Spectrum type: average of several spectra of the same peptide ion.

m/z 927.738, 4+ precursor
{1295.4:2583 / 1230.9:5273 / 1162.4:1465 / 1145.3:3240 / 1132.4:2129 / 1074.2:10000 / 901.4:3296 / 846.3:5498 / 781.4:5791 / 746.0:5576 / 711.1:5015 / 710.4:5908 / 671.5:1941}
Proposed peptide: [iTRAQ8plex]-EC[Carbamidomethyl]VSLLLENGAAVTQQNMDNK[iTRAQ8plex]NPIDVAR (0.60) or something unlisted (0.40)
Ions assigned: 746.0 (b11^2+) | 781.4 (b12^2+) | 846.3 (y12^2+) | 1074.2 (y16^2+) | 1132.4 (b18^2+) | 1145.3 (y18^2+) | 1230.9 (y20^2+) | 1295.4 (y21^2+)

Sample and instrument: organism=Arabidopsis thaliana. Which fragmentation method? CID. Expect fragment mass errors of up to 0.5 m/z.